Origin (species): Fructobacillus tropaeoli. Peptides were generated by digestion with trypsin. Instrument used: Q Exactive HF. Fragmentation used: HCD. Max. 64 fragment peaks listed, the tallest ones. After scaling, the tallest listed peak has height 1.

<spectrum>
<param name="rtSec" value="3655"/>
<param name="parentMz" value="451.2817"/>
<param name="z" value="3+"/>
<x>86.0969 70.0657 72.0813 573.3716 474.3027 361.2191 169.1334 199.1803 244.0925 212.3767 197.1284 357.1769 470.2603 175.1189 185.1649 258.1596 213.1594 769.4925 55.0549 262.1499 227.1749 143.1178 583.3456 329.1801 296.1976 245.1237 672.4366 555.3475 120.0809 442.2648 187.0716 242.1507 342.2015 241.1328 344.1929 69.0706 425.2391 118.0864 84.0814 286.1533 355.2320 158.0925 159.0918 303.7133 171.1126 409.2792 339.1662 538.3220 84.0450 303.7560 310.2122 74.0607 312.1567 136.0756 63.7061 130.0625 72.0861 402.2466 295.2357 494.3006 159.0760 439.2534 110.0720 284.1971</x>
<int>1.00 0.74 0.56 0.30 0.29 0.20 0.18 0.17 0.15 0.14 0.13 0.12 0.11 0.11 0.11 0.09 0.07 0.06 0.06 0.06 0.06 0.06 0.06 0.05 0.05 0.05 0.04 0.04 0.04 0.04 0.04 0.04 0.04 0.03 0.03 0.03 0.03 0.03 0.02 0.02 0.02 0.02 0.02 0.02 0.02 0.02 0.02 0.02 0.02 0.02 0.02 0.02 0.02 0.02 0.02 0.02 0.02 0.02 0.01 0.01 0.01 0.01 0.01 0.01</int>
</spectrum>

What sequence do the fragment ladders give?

For the precursor at m/z 451.2817 in charge state 3+, the neutral mass is 1350.823 Da.

y fragments, read from the C-terminus, starting with one water and one proton (19.018):
y1 175.1189: +156.1011 = R
y2 262.1499: +87.0310 = S
y3 361.2191: +99.0692 = V
y4 474.3027: +113.0836 = L/I
y5 573.3716: +99.0689 = V
y6 672.4366: +99.0650 = V
y7 769.4925: +97.0559 = P
Subtract the last y ion from the whole peptide (MH+): 582.34 = a stretch of undetermined residues

Beginning at a proton (1.007), read the b ions from the N-terminus:
b2 227.1749: +226.1676 = a mass that would fit L/I + L/I
b3 342.2015: +115.0266 = D
b(n) 470.2603: +128.0588 = a gap that could be Q, or A + G
b(n) 583.3456: +113.0853 = L/I

Sequence with mass gaps: [gap 226.1676]D[gap 128.0588]LPVVLVSR. I and L are not distinguished.

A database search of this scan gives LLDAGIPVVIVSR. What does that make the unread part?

LL weighs 226.168, for the gap of 226.1676.
AG weighs 128.059, for the gap of 128.0588.
Total: 1350.823 Da calculated, 1350.823 Da from the precursor.

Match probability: 0.99
Fragment ions: [(175.1189, "y1"), (262.1499, "y2"), (361.2191, "y3"), (474.3027, "y4"), (573.3716, "y5"), (672.4366, "y6"), (769.4925, "y7"), (227.1749, "b2"), (342.2015, "b3"), (470.2603, "b5"), (583.3456, "b6"), (158.0925, "y1-NH3"), (245.1237, "y2-NH3"), (344.1929, "y3-NH3"), (199.1803, "a2"), (442.2648, "a5"), (555.3475, "a6"), (143.1178, "internal GI-CO"), (159.0760, "internal DA-CO"), (169.1334, "internal PV-CO"), (171.1126, "internal GI"), (185.1649, "internal VI-CO"), (187.0716, "internal DA"), (197.1284, "internal PV"), (213.1594, "internal VI"), (242.1507, "internal AGI"), (244.0925, "internal DAG"), (296.1976, "internal PVV"), (310.2122, "internal IPV"), (357.1769, "internal LDAG"), (409.2792, "internal IPVV"), (70.0657, "immonium P"), (72.0813, "immonium V"), (86.0969, "immonium L/I")]